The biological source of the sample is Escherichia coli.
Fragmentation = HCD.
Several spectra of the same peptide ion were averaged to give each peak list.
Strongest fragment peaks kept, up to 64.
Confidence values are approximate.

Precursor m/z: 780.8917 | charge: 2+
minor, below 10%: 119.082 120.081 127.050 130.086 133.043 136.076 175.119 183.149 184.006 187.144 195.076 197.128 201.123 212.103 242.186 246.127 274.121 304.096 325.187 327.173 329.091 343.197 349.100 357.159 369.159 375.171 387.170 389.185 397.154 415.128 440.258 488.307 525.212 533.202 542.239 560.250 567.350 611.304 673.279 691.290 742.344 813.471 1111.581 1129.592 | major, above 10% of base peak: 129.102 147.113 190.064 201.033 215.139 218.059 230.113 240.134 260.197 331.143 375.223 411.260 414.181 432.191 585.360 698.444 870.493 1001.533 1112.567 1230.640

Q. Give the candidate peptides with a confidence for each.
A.
* GC[Carbamidomethyl]LTQMGDIPLDIK: 0.99

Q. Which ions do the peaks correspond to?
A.
m/z 147.11: y1
m/z 260.20: y2
m/z 375.22: y3
m/z 488.31: y4
m/z 585.36: y5
m/z 698.44: y6
m/z 813.47: y7
m/z 870.49: y8
m/z 1001.53: y9
m/z 1129.59: y10
m/z 1230.64: y11
m/z 218.06: b2
m/z 331.14: b3
m/z 432.19: b4
m/z 560.25: b5
m/z 691.29: b6
m/z 129.10: y1-18
m/z 130.09: y1-17
m/z 242.19: y2-18
m/z 567.35: y5-18
m/z 1111.58: y10-18
m/z 1112.57: y10-17
m/z 414.18: b4-18
m/z 542.24: b5-18
m/z 673.28: b6-18
m/z 190.06: a2
m/z 187.14: LT-28 internal
m/z 197.13: LT-18 internal
m/z 212.10: TQ-18 internal
m/z 215.14: LT internal
m/z 230.11: TQ internal
m/z 246.13: C[Carbamidomethyl]L-28 internal
m/z 274.12: C[Carbamidomethyl]L internal
m/z 304.10: MGD internal
m/z 325.19: LTQ-18 internal
m/z 343.20: LTQ internal
m/z 357.16: C[Carbamidomethyl]LT-18 internal
m/z 375.17: C[Carbamidomethyl]LT internal
m/z 133.04: C(cam) immonium

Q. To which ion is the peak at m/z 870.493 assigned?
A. Peak m/z 870.493 -> y8: the last 8 residues (GDIPLDIK), charge 1+.

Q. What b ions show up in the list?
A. b2, b3, b4, b5 and b6.

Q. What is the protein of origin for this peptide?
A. Chorismate synthase (aroC, P12008), residues 155 to 168.